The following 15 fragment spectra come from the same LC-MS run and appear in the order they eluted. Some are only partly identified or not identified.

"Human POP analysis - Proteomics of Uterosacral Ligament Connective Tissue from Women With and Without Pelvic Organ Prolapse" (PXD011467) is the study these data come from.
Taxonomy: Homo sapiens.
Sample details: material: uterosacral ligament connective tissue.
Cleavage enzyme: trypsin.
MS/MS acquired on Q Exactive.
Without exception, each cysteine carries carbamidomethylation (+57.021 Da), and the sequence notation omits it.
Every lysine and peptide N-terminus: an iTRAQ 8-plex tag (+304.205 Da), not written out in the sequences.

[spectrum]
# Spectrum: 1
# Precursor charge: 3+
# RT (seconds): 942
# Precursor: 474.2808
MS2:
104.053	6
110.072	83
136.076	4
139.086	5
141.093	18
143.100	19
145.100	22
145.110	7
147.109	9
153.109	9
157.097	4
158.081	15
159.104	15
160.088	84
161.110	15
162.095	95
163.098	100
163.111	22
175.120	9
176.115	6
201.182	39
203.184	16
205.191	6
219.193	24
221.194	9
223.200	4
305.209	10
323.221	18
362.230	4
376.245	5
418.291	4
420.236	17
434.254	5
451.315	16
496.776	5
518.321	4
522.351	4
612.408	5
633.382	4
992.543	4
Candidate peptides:
- ISQHEAK: fairly confident
Labelled peaks: 110.072: Imm-H | 451.315: y1+ | 633.382: b3+ | 418.291: b1+ | 522.351: y2+

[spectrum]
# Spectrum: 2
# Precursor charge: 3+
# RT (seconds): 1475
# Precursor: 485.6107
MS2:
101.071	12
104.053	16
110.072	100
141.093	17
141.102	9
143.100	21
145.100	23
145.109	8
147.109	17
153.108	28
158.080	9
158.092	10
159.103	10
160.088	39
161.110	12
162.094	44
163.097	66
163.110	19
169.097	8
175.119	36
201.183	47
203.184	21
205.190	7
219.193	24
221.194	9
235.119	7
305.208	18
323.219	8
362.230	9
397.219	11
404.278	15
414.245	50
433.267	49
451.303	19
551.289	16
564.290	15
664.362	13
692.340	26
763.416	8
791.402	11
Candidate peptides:
- QMQVLHPAAR: fairly confident
Labelled peaks: 110.072: Imm-H | 414.245: y4+ | 433.267: b1+ | 175.119: y1+ | 104.053: Imm-M | 101.071: Imm-Q | 397.219: y4-NH3+ | 158.092: y1-NH3+ | 159.103: y3++

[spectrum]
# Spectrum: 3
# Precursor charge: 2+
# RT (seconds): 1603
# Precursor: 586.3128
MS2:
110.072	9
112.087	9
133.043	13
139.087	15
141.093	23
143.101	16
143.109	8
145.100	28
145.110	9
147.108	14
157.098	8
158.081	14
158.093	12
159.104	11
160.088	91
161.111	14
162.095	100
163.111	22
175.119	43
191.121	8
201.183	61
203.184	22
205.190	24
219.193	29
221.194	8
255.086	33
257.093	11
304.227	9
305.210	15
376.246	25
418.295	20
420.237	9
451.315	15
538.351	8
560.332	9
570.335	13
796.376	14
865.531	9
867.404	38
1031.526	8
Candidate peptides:
- AAATCFAR: fairly confident
Labelled peaks: 175.119: y1+ | 376.246: b1+ | 305.210: cleaved tag | 796.376: y7+ | 133.043: Imm-C(cam) | 158.093: y1-NH3+ | 112.087: Imm-R-NH3

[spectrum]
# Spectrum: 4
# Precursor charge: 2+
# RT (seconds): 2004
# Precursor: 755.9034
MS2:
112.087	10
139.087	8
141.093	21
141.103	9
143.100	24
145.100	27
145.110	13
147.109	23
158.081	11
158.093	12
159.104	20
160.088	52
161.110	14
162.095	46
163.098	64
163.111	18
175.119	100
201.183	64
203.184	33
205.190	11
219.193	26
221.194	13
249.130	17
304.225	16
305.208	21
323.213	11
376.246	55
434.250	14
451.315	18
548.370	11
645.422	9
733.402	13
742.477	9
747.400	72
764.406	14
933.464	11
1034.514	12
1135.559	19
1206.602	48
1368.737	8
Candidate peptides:
- ATTADGSSILDR: fairly confident
Labelled peaks: 175.119: y1+ | 747.400: y7+ | 376.246: b1+ | 1135.559: y11+ | 764.406: b5+ | 1034.514: y10+ | 158.093: y1-NH3+ | 933.464: y9+ | 112.087: Imm-R-NH3

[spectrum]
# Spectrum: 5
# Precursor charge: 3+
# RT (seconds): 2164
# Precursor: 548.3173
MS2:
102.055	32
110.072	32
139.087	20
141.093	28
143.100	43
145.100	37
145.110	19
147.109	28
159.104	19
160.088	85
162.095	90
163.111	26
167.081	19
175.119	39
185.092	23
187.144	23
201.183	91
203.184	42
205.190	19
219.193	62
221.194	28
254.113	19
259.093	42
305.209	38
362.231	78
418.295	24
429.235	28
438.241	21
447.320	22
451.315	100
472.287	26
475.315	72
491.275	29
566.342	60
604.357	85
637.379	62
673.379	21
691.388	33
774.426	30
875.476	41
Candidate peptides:
- GLESTTLADK: confident
Labelled peaks: 451.315: y1+ | 604.357: b3+ | 362.231: b1+ | 475.315: b2+ | 637.379: y3+ | 566.342: y2+ | 875.476: b6-H2O+ | 305.209: cleaved tag | 691.388: b4+ | 102.055: Imm-E | 774.426: b5-H2O+ | 447.320: a2+ | 673.379: b4-H2O+

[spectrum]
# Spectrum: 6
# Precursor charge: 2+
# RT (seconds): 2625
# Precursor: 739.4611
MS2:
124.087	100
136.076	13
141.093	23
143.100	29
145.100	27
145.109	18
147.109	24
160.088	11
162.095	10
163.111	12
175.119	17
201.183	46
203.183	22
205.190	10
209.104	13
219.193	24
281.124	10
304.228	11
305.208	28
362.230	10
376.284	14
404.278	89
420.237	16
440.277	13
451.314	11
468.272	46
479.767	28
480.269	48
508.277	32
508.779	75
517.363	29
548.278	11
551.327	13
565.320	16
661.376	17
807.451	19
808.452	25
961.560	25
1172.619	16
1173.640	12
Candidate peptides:
- VIPELNGK: fairly confident
Labelled peaks: 404.278: b1+ | 517.363: b2+ | 961.560: y6+ | 376.284: a1+ | 451.314: y1+

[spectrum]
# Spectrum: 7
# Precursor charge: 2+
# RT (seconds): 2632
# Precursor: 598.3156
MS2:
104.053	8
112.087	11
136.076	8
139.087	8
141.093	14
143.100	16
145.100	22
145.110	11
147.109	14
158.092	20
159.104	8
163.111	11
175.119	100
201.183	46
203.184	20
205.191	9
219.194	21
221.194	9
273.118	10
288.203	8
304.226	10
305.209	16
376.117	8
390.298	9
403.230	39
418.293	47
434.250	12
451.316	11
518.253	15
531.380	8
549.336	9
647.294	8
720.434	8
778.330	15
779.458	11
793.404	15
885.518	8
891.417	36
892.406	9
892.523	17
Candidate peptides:
- LMEDLDR: confident
Labelled peaks: 175.119: y1+ | 418.293: b1+ | 403.230: y3+ | 158.092: y1-NH3+ | 305.209: cleaved tag | 518.253: y4+ | 778.330: y6+ | 793.404: b4+ | 112.087: Imm-R-NH3 | 273.118: y2-NH3+ | 549.336: b2+ | 390.298: a1+ | 104.053: Imm-M | 376.117: int(MED) | 647.294: y5+

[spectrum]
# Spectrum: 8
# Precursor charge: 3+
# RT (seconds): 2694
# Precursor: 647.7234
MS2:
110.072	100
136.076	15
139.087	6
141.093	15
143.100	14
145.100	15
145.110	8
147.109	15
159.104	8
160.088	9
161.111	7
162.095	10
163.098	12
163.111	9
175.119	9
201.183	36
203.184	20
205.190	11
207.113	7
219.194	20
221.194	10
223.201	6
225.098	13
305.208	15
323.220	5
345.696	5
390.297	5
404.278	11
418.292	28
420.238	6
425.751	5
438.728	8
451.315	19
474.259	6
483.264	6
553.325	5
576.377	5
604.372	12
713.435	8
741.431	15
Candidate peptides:
- VTLEYRPVIDK: tentative
Labelled peaks: 451.315: y1+ | 136.076: Imm-Y | 404.278: b1+

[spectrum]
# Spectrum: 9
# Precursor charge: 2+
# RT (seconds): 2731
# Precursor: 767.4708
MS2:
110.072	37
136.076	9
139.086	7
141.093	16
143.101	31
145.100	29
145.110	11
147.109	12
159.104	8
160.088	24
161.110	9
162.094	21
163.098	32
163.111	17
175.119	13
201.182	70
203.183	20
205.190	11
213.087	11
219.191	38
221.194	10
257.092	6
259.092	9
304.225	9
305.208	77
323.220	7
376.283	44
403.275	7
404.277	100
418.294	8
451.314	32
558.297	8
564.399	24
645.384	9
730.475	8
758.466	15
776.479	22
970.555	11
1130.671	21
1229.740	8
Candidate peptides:
- VPSGLPDLK: confident
Labelled peaks: 404.277: b1+ | 376.283: a1+ | 451.314: y1+ | 564.399: y2+ | 776.479: y4+ | 1130.671: y8+ | 758.466: b5+ | 970.555: b7+ | 645.384: b4+ | 730.475: a5+

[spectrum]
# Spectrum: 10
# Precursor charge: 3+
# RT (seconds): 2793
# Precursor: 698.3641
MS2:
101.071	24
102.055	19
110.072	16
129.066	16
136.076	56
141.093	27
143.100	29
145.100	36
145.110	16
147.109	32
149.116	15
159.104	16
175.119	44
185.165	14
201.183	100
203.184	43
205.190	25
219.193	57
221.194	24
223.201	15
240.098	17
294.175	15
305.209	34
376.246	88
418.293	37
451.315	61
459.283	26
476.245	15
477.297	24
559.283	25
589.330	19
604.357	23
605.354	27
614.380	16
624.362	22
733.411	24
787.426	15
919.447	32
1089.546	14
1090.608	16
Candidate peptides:
- ATQQAEQLSNELATER: confident
Labelled peaks: 376.246: b1+ | 175.119: y1+ | 305.209: cleaved tag | 919.447: y8+ | 605.354: b3+ | 459.283: b2-H2O+ | 733.411: b4+ | 101.071: Imm-Q | 477.297: b2+ | 589.330: y5+ | 102.055: Imm-E | 787.426: b5-NH3+ | 476.245: y4+

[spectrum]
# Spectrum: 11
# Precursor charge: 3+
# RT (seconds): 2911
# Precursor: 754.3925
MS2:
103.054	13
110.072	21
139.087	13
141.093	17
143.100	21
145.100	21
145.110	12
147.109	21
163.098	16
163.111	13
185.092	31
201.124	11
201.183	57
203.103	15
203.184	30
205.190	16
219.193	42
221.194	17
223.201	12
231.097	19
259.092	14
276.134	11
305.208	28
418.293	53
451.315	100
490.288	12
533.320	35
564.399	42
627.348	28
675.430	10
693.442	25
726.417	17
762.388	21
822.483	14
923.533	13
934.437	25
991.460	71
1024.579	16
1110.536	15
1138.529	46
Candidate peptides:
- IDNDGDGFVTTEELK: confident
Labelled peaks: 451.315: y1+ | 991.460: b7+ | 418.293: b1+ | 1138.529: b8+ | 564.399: y2+ | 533.320: b2+ | 185.092: int(TT-H2O) | 627.348: y8-NH3++ | 305.208: cleaved tag | 693.442: y3+ | 934.437: b6+ | 762.388: b4+ | 231.097: int(TE) | 1024.579: y6+ | 1110.536: a8+ | 203.103: int(TT) | 822.483: y4+ | 259.092: int(EE) | 923.533: y5+ | 201.124: int(VT) | 675.430: y3-H2O+

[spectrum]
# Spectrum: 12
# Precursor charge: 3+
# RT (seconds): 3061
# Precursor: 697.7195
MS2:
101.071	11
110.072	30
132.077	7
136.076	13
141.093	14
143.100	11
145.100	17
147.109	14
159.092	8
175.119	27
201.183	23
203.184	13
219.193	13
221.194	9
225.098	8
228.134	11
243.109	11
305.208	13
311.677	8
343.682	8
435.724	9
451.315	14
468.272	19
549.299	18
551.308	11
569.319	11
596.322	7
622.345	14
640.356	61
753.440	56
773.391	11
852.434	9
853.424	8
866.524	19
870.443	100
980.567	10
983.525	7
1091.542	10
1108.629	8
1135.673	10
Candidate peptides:
- YTAILNQIPSHSSSIR: confident
Labelled peaks: 870.443: y8+ | 640.356: b3+ | 753.440: b4+ | 110.072: Imm-H | 175.119: y1+ | 866.524: b5+ | 468.272: b1+ | 549.299: y5+ | 622.345: b3-H2O+ | 136.076: Imm-Y | 243.109: int(NQ) | 101.071: Imm-Q | 228.134: int(LN) | 569.319: b2+ | 773.391: y7+ | 551.308: b2-H2O+ | 980.567: b6+ | 852.434: y8-H2O+ | 435.724: y8++ | 853.424: y8-NH3+ | 225.098: int(SH) | 343.682: y6++ | 1108.629: b7+ | 983.525: y9+

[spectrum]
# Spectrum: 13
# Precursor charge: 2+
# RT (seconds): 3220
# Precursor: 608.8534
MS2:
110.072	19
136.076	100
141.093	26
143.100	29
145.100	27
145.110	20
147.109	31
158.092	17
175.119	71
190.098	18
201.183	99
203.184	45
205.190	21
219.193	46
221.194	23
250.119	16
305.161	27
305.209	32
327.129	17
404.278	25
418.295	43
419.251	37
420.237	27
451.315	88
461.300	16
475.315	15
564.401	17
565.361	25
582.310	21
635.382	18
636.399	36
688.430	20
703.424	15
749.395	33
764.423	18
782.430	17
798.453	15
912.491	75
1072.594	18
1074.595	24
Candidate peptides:
- NYLSIFR: fairly confident
Labelled peaks: 136.076: Imm-Y | 175.119: y1+ | 419.251: b1+ | 305.209: cleaved tag | 305.161: y2-NH3+ | 582.310: b2+ | 764.423: b4-H2O+ | 635.382: y5+ | 782.430: b4+ | 158.092: y1-NH3+ | 798.453: y6+

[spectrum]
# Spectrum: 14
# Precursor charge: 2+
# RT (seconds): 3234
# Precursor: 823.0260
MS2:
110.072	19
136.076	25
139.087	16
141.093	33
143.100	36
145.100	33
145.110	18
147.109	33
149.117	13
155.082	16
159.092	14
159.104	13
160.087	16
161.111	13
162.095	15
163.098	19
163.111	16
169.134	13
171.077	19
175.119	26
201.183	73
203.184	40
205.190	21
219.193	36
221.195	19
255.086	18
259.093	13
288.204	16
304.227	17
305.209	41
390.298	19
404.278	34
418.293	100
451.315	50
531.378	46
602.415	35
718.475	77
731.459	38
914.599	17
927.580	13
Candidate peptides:
- LLAEPVPGIK: confident
Labelled peaks: 418.293: b1+ | 718.475: y4+ | 451.315: y1+ | 531.378: b2+ | 731.459: b4+ | 602.415: b3+ | 390.298: a1+ | 914.599: y6+ | 927.580: b6+

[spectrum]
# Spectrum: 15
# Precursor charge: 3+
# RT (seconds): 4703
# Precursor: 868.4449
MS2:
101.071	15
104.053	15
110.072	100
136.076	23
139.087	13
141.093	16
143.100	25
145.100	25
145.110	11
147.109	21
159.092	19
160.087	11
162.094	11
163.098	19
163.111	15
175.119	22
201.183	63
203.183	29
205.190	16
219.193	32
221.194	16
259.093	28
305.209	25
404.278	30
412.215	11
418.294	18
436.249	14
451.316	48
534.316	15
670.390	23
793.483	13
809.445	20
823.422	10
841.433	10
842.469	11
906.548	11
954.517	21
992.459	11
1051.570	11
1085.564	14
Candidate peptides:
- SAAFQIQSFDIVCSPVWTSR: tentative
Labelled peaks: 175.119: y1+ | 809.445: b5+ | 159.092: Imm-W | 101.071: Imm-Q | 534.316: b3+ | 992.459: y8+